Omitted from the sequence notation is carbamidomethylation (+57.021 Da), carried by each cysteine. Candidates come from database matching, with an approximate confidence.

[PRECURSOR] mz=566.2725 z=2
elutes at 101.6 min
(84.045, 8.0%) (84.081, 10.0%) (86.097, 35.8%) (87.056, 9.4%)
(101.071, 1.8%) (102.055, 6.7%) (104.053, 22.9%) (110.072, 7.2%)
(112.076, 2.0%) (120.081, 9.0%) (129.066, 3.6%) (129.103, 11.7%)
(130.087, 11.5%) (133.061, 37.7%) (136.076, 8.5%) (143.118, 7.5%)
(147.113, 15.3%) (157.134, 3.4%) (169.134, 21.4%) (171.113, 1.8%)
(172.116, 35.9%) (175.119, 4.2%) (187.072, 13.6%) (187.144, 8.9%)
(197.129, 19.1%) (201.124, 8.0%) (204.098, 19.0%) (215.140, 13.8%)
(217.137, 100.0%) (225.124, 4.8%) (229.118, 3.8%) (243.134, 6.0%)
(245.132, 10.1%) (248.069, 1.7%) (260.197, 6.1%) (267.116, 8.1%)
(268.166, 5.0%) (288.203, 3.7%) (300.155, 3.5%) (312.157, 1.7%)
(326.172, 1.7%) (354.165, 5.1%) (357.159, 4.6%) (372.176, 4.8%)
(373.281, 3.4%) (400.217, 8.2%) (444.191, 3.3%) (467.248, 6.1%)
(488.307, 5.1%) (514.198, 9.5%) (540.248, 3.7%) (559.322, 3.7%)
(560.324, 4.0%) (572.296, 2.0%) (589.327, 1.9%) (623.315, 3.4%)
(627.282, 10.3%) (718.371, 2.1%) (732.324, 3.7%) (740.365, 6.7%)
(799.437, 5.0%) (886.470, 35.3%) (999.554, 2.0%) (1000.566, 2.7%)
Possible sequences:
1. EIELSCPVAN, near certain, 99%
PTMs: only the fixed ones; Chemical formula: C47H78N12O18S; Theoretical neutral mass: 1130.5278 Da; Error: +2.4 ppm; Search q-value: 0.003; Species: Helicobacter pylori; Observed mass: 1130.530 Da; Order not fixed by the main ion series: E1-I2, L4-S5, P7-V8
Ion assignments: 133.061 is y1; 86.097 is immonium L/I; 204.098 is y2; 215.140 is a2; 187.072 is y2-NH3; 87.056 is immonium N; 400.217 is y4; 84.045 is immonium E-H2O; 102.055 is a1; 467.248 is b4-H2O; 243.134 is b2; 354.165 is b3-H2O; 268.166 is PVA internal; 225.124 is b2-H2O; 372.176 is b3; 357.159 is CPV internal; 732.324 is b6; 444.191 is SCPV internal; 572.296 is b5

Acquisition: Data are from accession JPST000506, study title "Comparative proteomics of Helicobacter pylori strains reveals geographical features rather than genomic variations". Sample conditions: organism: Helicobacter pylori. Peptides were produced with trypsin as the protease.